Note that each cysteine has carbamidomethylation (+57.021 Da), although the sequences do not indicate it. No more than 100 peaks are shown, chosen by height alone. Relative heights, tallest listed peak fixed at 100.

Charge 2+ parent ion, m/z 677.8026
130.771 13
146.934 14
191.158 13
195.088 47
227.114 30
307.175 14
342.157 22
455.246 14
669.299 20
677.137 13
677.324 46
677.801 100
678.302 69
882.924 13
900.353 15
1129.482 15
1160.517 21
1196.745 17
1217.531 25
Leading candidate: HGFIADNQMNHA
Chance of being right: 90%
Mods: none; Theoretical neutral mass: 1353.5884 Da; From protein: Polycomb protein SUZ12 (SUZ12, Q15022); Position in protein: 624-635; Organism: Homo sapiens; Measured neutral mass: 1353.591 Da; Cleavage: one end was not made by the enzyme; Order not fixed by the main ion series: A5-N10, H11-A12
Peaks accounted for: 677.801 p++, 678.302 p++ isotope, 195.088 b2, 227.114 y2, 1217.531 y11, 342.157 b3, 1160.517 y10, 900.353 y8, 455.246 b4

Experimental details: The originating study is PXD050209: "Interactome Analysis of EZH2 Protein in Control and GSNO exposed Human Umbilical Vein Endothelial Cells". Species sampled: Homo sapiens. Sample conditions: strain: HUVEC; material: endothelial cell lysate; extract: EZH2 immunoprecipitate. Enzyme: trypsin. Instrument: Orbitrap Exploris 240; fragmentation: HCD.